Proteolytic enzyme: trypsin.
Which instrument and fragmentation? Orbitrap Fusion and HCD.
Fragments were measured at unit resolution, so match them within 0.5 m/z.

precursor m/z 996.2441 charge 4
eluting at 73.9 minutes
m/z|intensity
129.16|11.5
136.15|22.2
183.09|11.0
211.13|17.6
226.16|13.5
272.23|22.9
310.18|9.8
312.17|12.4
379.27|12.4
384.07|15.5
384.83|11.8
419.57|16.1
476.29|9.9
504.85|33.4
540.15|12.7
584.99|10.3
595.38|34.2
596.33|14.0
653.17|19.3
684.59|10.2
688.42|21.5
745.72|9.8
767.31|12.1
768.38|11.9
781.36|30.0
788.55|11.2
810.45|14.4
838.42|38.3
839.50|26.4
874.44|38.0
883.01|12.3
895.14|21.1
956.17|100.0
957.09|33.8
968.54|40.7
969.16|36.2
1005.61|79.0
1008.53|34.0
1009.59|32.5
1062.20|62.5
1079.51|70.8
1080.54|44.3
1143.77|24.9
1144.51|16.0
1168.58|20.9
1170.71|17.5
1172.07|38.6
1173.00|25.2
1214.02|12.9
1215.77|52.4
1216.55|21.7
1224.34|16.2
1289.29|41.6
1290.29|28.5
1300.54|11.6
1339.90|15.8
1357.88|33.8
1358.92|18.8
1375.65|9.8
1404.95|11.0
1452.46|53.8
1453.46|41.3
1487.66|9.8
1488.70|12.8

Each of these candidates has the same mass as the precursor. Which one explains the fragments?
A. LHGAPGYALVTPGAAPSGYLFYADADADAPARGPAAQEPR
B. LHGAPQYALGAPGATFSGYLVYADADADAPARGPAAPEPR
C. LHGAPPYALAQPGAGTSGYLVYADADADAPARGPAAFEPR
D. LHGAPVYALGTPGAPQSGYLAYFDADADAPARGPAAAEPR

B - LHGAPQYALGAPGATFSGYLVYADADADAPARGPAAPEPR. Matched b and y ions stand at 15 for A, 32 for B, 9 for C and 14 for D.

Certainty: 99%
Peak identities: 272.23: y2 +PR, 595.38: y12++, 1375.65: y14 +AD, 688.42: y14++, 781.36: y16++ +AD, 874.44: y18++ +AD, 956.17: y19++ +Y, 1005.61: y20++ +V, 1062.20: y21++ +L, 1143.77: y22++ +Y, 1172.07: y23++ +G, 1215.77: y24++ +S, 1289.29: y25++ +F, 1452.46: y29++, 968.54: y29+++, 1487.66: y30++ +A, 379.27: b4, 767.31: b7 +PQY, 838.42: b8 +A, 419.57: b8++, 1008.53: b10 +LG, 504.85: b10++, 1079.51: b11 +A, 540.15: b11++, 1144.51: b23-H2O++, 810.45: a8, 384.07: b7++ or y3-NH3, 476.29: b5 or b9++, 653.17: b14++ or y13++, 1339.90: y26++ or b27++, 136.15: imm. Y, 839.50: b8 isotope, 1080.54: b11 isotope